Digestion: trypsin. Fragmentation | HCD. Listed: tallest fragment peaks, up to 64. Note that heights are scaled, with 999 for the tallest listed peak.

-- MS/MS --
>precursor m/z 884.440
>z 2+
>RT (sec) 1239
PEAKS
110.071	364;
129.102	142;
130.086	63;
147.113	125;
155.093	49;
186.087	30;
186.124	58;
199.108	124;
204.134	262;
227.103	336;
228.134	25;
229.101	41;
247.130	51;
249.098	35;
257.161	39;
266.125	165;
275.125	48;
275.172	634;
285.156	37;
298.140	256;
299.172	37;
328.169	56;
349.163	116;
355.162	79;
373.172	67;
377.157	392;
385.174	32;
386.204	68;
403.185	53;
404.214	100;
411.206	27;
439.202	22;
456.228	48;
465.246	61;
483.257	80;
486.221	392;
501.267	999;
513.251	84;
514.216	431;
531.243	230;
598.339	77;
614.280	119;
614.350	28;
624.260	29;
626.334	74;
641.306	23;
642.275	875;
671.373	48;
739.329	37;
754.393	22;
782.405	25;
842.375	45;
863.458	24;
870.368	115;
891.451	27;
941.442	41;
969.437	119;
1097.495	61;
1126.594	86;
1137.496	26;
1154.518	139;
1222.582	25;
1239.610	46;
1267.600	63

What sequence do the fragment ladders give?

The neutral mass of the precursor (m/z 884.440, 2+) is 1766.865 Da.

Start at 19.018 (water plus a proton) and follow the y series from the C-terminus:
y1 147.113: +128.095 = K
y2 204.134: +57.021 = G
y3 275.172: +71.038 = A
y4 404.214: +129.042 = E
y5 501.267: +97.053 = P
y6 614.350: +113.083 = L/I
y7 671.373: +57.023 = G
y 1126.594: +455.221 = unidentified residues
What is left from the last y ion to MH+: 641.28 = unidentified residues

b series, read from the N-terminus, starting from a proton (1.007):
b 377.157: +376.150 = unidentified residues
b 514.216: +137.059 = H
b 642.275: +128.059 = Q
b 739.329: +97.054 = P
b 870.368: +131.039 = M
b 969.437: +99.069 = V
b 1097.495: +128.058 = Q
b 1154.518: +57.023 = G
b 1267.600: +113.082 = L/I

Result: {376.150}HQPMVQGLPEAGK, incomplete where a mass is shown. Read L as L or I.

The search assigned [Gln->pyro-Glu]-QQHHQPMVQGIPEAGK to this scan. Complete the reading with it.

376.150 = [Gln->pyro-Glu]-QQH (calculated 376.150)
Peptide mass: 1766.852 Da (calculated).

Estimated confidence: high
Peak assignments: 501.267 y5, 642.275 b5, 275.172 y3, 514.216 b4, 486.221 a4, 377.157 b3, 110.071 Imm-H, 227.103 int. PE, 204.134 y2, 298.140 int. PEA, 531.243 int. QHHQ, 266.125 int. QH, 129.102 y1-H2O, 1154.518 b10, 147.113 y1, 199.108 int. PE-CO, 614.280 a5, 969.437 b8, 349.163 a3, 870.368 b7, 404.214 y4, 1126.594 y11, 513.251 int. PMVQG, 483.257 y5-H2O, 355.162 int. PEAG, 626.334 int. PMVQGI, 386.204 y4-H2O, 1267.600 b11, 130.086 y1-NH3, 1097.495 b9, 186.124 y2-H2O, 328.169 int. PMV, 403.185 int. QHH, 247.130 int. HH-CO, 275.125 int. HH, 671.373 y7, 456.228 int. QPMV, 1239.610 a11, 842.375 a7, 941.442 a8, 229.101 int. PM, 257.161 y3-H2O, 299.172 int. QGI, 285.156 int. VQG, 739.329 b6, 186.087 int. QG, 624.260 b5-H2O, 614.350 y6, 1137.496 b10-NH3, 228.134 int. VQ, 782.405 y8-NH3